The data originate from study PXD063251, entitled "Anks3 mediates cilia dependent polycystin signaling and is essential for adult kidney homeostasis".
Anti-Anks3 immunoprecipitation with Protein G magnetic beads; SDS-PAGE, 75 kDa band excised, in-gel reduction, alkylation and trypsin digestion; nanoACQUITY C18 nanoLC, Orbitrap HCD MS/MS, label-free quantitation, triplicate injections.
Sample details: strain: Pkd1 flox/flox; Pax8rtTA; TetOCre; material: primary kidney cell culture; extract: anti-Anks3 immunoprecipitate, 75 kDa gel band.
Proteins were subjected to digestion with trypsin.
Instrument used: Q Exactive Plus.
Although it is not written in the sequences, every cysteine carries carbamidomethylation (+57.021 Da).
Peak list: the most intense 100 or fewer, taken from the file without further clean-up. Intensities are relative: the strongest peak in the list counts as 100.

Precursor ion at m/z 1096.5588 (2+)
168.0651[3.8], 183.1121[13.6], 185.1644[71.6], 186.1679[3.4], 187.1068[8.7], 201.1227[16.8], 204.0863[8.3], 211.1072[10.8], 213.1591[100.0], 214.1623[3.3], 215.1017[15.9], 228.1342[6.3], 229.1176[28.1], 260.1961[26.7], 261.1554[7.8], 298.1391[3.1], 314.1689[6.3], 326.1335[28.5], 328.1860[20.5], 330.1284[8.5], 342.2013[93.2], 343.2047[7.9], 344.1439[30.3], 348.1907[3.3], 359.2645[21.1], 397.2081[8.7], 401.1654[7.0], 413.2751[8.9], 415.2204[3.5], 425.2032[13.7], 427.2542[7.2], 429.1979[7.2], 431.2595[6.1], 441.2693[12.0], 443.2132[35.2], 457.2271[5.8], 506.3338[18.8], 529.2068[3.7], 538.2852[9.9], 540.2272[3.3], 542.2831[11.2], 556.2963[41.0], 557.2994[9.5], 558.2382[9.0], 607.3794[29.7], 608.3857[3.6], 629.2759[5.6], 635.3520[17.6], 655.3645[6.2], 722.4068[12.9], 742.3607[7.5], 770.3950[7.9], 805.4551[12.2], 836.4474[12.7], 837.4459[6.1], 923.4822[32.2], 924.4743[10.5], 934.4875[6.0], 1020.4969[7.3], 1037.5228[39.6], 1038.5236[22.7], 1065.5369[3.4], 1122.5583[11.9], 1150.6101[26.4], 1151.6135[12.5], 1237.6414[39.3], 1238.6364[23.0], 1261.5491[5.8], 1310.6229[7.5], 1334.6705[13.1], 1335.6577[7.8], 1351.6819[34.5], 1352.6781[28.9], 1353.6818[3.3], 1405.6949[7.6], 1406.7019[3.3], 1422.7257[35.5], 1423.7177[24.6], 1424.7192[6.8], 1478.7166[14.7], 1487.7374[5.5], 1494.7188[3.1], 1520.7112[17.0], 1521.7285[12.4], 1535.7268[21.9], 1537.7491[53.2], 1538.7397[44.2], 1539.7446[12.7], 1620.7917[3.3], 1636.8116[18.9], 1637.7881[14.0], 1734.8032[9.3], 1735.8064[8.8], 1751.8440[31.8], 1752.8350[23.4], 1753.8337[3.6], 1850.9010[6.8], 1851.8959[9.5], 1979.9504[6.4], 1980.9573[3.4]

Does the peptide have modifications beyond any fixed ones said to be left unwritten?
None.

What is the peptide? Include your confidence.
IVEVDVDANSLNSNDTFVLK
How sure: 99%
Lower-ranked matches: none found

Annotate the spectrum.
183.1121 [internal-SL-H2O], 185.1644 [a2], 186.1679 [a2 iso1], 187.1068 [internal-VD-CO], 201.1227 [internal-SL], 211.1072 [internal-VE-H2O], 213.1591 [b2], 214.1623 [b2 iso1], 215.1017 [internal-VD], 228.1342 [internal-LN], 229.1176 [internal-VE], 260.1961 [y2], 314.1689 [internal-VDV], 326.1335 [internal-EVD-H2O], 328.1860 [internal-VEV], 330.1284 [internal-DVD], 342.2013 [b3], 343.2047 [b3 iso1], 344.1439 [internal-EVD], 348.1907 [internal-TFV], 359.2645 [y3], 401.1654 [internal-DVDA], 413.2751 [a4], 429.1979 [internal-VDVD], 441.2693 [b4], 443.2132 [internal-VEVD], 506.3338 [y4], 538.2852 [b5-H2O], 556.2963 [b5], 557.2994 [b5 iso1], 607.3794 [y5], 608.3857 [y5 iso1], 655.3645 [b6], 722.4068 [y6], 770.3950 [b7], 836.4474 [y7], 837.4459 [y7 iso1], 923.4822 [y8], 1020.4969 [y9-NH3], 1037.5228 [y9], 1038.5236 [y9 iso1], 1150.6101 [y10], 1151.6135 [y10 iso1], 1237.6414 [y11], 1238.6364 [y11 iso1], 1351.6819 [y12], 1352.6781 [y12 iso1], 1353.6818 [y12 iso2], 1405.6949 [y13-NH3], 1406.7019 [y13-NH3 iso1], 1422.7257 [y13], 1423.7177 [y13 iso1], 1424.7192 [y13 iso2], 1520.7112 [y14-NH3], 1537.7491 [y14], 1538.7397 [y14 iso1], 1539.7446 [y14 iso2], 1636.8116 [y15], 1734.8032 [y16-NH3], 1735.8064 [y16-NH3 iso1], 1751.8440 [y16], 1752.8350 [y16 iso1], 1753.8337 [y16 iso2], 1850.9010 [y17], 1851.8959 [y17 iso1], 1979.9504 [y18], 1980.9573 [y18 iso1]

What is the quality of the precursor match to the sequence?
m/z (calc) = 1096.5577; error = +1.0 ppm.

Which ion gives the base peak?
The annotation at m/z 213.1591 is b2, which stands for the first 2 residues (IV), charge 1+.

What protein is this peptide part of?
Scinderin (Scin, Q60604), residues 525 to 544.

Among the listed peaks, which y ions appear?
y2, y3, y4, y5, y6, y7, y8, y9, y10, y11, y12, y13, y14, y15, y16, y17 and y18.